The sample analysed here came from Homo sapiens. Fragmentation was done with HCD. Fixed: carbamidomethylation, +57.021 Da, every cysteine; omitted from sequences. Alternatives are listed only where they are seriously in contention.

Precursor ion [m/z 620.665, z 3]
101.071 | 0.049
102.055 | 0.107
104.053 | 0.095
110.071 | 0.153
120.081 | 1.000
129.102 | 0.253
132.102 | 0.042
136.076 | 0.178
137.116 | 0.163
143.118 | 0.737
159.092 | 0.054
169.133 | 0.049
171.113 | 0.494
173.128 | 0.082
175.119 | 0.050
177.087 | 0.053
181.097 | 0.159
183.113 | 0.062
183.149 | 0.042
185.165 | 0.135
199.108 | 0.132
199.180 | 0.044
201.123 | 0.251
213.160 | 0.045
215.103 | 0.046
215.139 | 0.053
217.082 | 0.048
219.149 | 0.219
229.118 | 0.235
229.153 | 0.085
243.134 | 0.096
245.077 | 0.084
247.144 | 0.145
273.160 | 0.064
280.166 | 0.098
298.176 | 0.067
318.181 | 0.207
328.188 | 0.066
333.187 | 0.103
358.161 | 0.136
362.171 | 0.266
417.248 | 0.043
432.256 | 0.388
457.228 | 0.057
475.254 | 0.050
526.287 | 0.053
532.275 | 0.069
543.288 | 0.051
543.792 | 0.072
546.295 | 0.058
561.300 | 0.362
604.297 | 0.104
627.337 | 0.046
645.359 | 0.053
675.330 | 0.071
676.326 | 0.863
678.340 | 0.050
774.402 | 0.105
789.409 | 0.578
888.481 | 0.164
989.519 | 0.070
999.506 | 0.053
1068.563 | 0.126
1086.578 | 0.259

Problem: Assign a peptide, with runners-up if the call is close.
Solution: AVFVDLEPTVIDEVRTG
Match confidence: 0.99

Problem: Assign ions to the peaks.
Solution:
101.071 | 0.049 none
102.055 | 0.107 imm. E
104.053 | 0.095 none
110.071 | 0.153 none
120.081 | 1.000 imm. F
129.102 | 0.253 none
132.102 | 0.042 none
136.076 | 0.178 none
137.116 | 0.163 none
143.118 | 0.737 a2
159.092 | 0.054 none
169.133 | 0.049 none
171.113 | 0.494 b2
173.128 | 0.082 TV-CO internal
175.119 | 0.050 none
177.087 | 0.053 y2
181.097 | 0.159 PT-H2O internal
183.113 | 0.062 TV-H2O internal
183.149 | 0.042 none
185.165 | 0.135 VI-CO internal
199.108 | 0.132 PT internal
199.180 | 0.044 none
201.123 | 0.251 TV internal
213.160 | 0.045 VI internal
215.103 | 0.046 VD internal
215.139 | 0.053 LE-CO internal
217.082 | 0.048 DE-CO internal
219.149 | 0.219 VF-CO internal
229.118 | 0.235 DL internal
229.153 | 0.085 none
243.134 | 0.096 LE internal
245.077 | 0.084 DE internal
247.144 | 0.145 VF internal
273.160 | 0.064 none
280.166 | 0.098 PTV-H2O internal
298.176 | 0.067 PTV internal
318.181 | 0.207 b3
328.188 | 0.066 VDL internal
333.187 | 0.103 y3
358.161 | 0.136 DLE internal
362.171 | 0.266 FVD internal
417.248 | 0.043 b4
432.256 | 0.388 y4
457.228 | 0.057 VDLE internal
475.254 | 0.050 FVDL internal
526.287 | 0.053 PTVID internal
532.275 | 0.069 b5
543.288 | 0.051 y5-H2O
543.792 | 0.072 y10++
546.295 | 0.058 none
561.300 | 0.362 y5
604.297 | 0.104 none
627.337 | 0.046 none
645.359 | 0.053 b6
675.330 | 0.071 none
676.326 | 0.863 y6
678.340 | 0.050 none
774.402 | 0.105 b7
789.409 | 0.578 y7
888.481 | 0.164 y8
989.519 | 0.070 y9
999.506 | 0.053 none
1068.563 | 0.126 y10-H2O
1086.578 | 0.259 y10

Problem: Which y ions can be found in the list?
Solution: y2, y3, y4, y5, y6, y7, y8, y9 and y10.

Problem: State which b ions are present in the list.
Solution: b2, b3, b4, b5, b6 and b7.